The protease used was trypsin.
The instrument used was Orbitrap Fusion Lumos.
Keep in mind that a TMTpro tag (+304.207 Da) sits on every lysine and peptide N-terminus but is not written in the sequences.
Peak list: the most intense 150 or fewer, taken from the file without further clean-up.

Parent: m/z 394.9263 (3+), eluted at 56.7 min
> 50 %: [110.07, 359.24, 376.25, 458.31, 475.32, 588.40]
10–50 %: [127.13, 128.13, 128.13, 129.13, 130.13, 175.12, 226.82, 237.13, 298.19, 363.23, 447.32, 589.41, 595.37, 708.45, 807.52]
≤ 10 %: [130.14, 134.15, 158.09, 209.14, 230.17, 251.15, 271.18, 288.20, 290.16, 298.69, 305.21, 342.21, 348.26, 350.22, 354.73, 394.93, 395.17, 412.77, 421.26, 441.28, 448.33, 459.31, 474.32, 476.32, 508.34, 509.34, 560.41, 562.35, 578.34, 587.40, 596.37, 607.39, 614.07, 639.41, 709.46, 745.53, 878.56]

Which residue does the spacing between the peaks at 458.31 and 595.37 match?
Observed 137.06, residue mass 137.06, matched to histidine (H).

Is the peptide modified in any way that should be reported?
Nope.

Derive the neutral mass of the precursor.
A neutral mass of 1181.757 Da follows from (m/z − 1.00728) × 3.

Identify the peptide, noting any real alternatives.
AVLHVALR
Probability: 99%

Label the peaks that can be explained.
y1 (175.12), y2 (288.20), y3 (359.24), y4 (458.31), y5 (595.37), y5++ (298.19), y6 (708.45), y6++ (354.73), y7 (807.52), b1 (376.25), b2 (475.32), b3 (588.40), b4++ (363.23), b5++ (412.77), y1-NH3 (158.09), y2-NH3 (271.18), y3-NH3 (342.21), y4-NH3 (441.28), y5-NH3 (578.34), a1 (348.26), a2 (447.32), a3 (560.41), prec+++ (394.93), int HV-CO (209.14), int HV (237.13), int LH (251.15), int VLH (350.22), int LHVA (421.26), Imm-H (110.07), cleaved tag (305.21), reporter (127.13), reporter (128.13), reporter (128.13), reporter (129.13), reporter (130.13), reporter (130.14), reporter (134.15), y5++ iso1 (298.69), a2 iso1 (448.33), y4 iso1 (459.31), b2 iso1 (476.32), b3 iso1 (589.41), y5 iso1 (596.37), y6 iso1 (709.46)

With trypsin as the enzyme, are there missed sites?
No.

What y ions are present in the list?
y1, y2, y3, y4, y5, y6 and y7.

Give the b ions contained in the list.
b1, b2, b3, b4 and b5.